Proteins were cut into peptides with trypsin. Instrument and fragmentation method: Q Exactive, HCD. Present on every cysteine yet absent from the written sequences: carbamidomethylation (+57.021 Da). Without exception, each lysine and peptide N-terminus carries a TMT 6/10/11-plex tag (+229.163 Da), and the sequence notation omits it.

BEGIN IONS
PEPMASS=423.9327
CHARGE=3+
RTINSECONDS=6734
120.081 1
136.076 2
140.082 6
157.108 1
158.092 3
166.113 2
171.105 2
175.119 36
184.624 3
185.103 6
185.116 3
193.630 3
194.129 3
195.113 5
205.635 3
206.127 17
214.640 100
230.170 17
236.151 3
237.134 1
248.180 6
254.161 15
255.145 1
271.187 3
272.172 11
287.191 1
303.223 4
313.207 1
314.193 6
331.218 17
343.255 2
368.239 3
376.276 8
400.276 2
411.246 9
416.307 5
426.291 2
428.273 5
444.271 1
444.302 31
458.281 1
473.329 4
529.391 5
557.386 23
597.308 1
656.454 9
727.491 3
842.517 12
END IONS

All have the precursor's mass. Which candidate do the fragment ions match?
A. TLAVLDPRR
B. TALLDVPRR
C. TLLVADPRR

Answer: C
b and y ions with a match: 8 for A, 6 for B and 10 for C.

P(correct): 99%
Peak identities: 175.119 = y(1), 166.113 = y(2)²⁺, 428.273 = y(3), 214.640 = y(3)²⁺, 331.218 = b(1), 444.302 = b(2), 557.386 = b(3), 656.454 = b(4), 727.491 = b(5), 842.517 = b(6), 157.108 = y(1)-H2O, 158.092 = y(1)-NH3, 313.207 = y(2)-H2O, 314.193 = y(2)-NH3, 411.246 = y(3)-NH3, 206.127 = y(3)-NH3²⁺, 597.308 = y(5)-NH3, 426.291 = b(2)-H2O, 303.223 = a(1), 416.307 = a(2), 529.391 = a(3), 254.161 = int(PR), 230.170 = intact tag